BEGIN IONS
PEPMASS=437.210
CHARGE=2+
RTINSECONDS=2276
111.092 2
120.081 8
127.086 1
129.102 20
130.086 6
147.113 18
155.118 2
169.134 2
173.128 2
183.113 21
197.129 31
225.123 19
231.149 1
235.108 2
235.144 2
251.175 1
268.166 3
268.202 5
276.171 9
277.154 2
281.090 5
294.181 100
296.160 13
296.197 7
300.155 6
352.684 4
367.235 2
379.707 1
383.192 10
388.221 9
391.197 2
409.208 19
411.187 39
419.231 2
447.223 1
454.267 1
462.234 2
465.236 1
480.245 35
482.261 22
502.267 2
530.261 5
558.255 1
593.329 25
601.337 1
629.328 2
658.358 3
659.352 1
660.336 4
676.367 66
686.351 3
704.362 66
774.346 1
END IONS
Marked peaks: [(147.11, "y1"), (294.18, "y2"), (409.21, "y3"), (480.25, "y4"), (593.33, "y5"), (774.35, "y6"), (281.09, "b2"), (129.10, "y1-H2O"), (130.09, "y1-NH3"), (276.17, "y2-H2O"), (277.15, "y2-NH3"), (391.20, "y3-H2O"), (462.23, "y4-H2O"), (676.37, "y6-H3PO4"), (183.11, "b2-H3PO4"), (296.20, "b3-H3PO4"), (367.24, "b4-H3PO4"), (482.26, "b5-H3PO4"), (629.33, "b6-H3PO4"), (388.22, "parent-H3PO4++"), (300.16, "internal-LAD"), (447.22, "internal-LADF"), (120.08, "immonium F")]
Best match: VT[+79.9663]LADFK, probability 0.99
Chemical formula: C37H61N8O14P
Bonds covered: 6 of 6
Neutral mass: 872.405 Da

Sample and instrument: Species: Homo sapiens. Conditions of this sample: strain: HEK293; material: immunoprecipitated FLAG-DVL3 gel band from cells; genotype: FLAG-DVL3 overexpression; extract: TiO2 phosphopeptide enrichment; method: nanoLC-MS/MS DDA HCD, 65 min gradient. Digestion protease: trypsin. Fragmentation mode: HCD.